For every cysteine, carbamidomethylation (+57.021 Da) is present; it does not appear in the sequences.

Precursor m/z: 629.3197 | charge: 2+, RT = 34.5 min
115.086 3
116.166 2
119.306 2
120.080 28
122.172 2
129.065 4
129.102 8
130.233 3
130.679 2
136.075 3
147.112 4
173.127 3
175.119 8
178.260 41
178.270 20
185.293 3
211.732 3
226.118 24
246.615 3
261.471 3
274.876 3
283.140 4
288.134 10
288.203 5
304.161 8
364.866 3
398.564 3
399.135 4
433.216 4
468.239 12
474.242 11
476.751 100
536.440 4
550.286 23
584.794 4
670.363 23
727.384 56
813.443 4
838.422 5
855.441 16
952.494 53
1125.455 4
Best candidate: ASFPQGPVGGANR (prob. 99%)
Mods: none
Precursor error: -1.1 ppm
Matched intensity: 72%
Order taken from the database: A1-S2, P7-V8, G9-N12
Peak assignments:
476.751	y10++
727.384	y8
952.494	y10
120.080	immonium F
226.118	int(PQ)
670.363	y7
550.286	y11++
855.441	y9
468.239	y10-NH3++
474.242	y5
288.134	b3-H2O
175.119	y1
838.422	y9-NH3
129.065	int(GA)
283.140	int(PQG)
584.794	y12-H2O++

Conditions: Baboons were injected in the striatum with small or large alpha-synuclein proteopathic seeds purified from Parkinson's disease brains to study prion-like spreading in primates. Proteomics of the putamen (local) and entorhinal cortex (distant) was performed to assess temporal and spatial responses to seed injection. The sample: organism: Papio (baboon). Digestion of the proteins employed trypsin. Recorded with HCD fragmentation (instrument: Orbitrap Fusion Lumos).